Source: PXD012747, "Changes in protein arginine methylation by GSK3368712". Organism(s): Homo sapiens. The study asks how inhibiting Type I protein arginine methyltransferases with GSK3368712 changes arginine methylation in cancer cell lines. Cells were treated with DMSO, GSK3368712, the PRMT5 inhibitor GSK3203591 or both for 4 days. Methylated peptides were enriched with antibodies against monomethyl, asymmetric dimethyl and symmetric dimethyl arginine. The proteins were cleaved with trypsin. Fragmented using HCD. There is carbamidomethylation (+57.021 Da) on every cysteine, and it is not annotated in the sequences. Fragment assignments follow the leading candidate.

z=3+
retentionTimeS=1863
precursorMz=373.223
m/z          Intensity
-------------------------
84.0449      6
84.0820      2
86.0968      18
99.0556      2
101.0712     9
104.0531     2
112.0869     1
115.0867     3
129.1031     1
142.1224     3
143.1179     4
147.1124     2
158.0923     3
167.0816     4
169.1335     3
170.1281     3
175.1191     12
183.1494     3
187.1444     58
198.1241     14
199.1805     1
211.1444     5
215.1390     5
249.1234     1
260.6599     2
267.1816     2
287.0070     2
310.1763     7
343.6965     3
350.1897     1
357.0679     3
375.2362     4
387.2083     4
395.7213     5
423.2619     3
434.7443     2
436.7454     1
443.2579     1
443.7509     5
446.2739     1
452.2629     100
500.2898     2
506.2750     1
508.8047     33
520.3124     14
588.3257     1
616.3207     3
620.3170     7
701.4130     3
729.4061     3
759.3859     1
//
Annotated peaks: y1 +R (175.1191) | y3 +SL (375.2362) | y4 +M (506.2750) | y6 +GG (620.3170) | y7^2 +R(me) (395.7213) | y8^2 +L (452.2629) | y9^2 +L (508.8047) | b2 +TL (215.1390) | y1-NH3 (158.0923) | y7-NH3^2 (387.2083) | y8-H2O^2 (443.2579) | y8-NH3^2 (443.7509) | y9-NH3^2 (500.2898) | a2 (187.1444) | imm L/I (86.0968) | imm M (104.0531) | imm R-NH3 (112.0869)
Sequence: TLLR(me)GGMSLR 99%
Share of listed intensity explained: 69%
From protein: Chromatin target of PRMT1 protein (CHTOP, Q9Y3Y2)
Observed mass: 1116.647 Da
Order taken from the database: S8-L9